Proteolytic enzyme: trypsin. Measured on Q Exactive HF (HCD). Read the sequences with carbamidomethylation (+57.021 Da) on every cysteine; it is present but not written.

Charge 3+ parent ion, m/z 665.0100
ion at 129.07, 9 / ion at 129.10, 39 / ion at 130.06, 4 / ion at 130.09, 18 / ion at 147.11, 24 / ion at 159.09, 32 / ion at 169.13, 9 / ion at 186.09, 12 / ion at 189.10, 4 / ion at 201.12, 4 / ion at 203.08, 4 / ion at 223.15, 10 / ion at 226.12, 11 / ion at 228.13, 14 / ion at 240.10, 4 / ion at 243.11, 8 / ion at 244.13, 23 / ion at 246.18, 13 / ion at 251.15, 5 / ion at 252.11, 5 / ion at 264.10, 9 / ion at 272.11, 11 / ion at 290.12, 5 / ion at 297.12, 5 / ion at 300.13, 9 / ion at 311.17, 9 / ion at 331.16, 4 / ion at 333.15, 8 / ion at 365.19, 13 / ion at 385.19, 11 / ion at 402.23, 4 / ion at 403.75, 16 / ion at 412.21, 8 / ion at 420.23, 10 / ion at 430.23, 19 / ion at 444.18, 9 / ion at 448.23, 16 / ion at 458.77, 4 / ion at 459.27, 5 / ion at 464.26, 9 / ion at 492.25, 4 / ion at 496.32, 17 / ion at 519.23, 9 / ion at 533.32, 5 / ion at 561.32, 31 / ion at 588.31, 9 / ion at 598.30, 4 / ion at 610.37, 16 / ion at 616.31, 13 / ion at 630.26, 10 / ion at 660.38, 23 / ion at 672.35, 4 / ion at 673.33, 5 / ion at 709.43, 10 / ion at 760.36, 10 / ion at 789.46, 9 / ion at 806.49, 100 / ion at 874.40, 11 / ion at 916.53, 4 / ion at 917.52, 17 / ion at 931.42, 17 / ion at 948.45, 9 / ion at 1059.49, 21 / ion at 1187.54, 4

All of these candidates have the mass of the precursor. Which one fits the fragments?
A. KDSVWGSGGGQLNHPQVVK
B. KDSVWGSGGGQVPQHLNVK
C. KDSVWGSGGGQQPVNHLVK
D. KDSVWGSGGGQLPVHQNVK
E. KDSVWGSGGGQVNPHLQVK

The answer is C. Matched ions (b and y): 11 for A, 12 for B, 17 for C, 11 for D and 11 for E.

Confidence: 0.99
Fragment annotation: y1 147.11, y2 246.18, y4 496.32, y5 610.37, y6 709.43, y7 806.49, y7 2+ 403.75, b2 244.13, b3 331.16, b4 430.23, b5 616.31, b6 673.33, b7 760.36, b9 874.40, b10 931.42, b11 1059.49, b12 1187.54, y1-H2O 129.10, y1-NH3 130.09, y7-NH3 789.46, y8-NH3 917.52, y8-NH3 2+ 459.27, b2-H2O 226.12, b4-H2O 412.21, b5-H2O 598.30, a4 402.23, a5 588.31, internal GQ 186.09, internal GGQ 243.11, internal HL 251.15, internal NH 252.11, internal GGGQ 300.13, internal PVN 311.17, internal NHL 365.19, internal PVNH 448.23, internal VNHL 464.26, internal PVNHL 561.32, internal PVNHLV 660.38, W immonium 159.09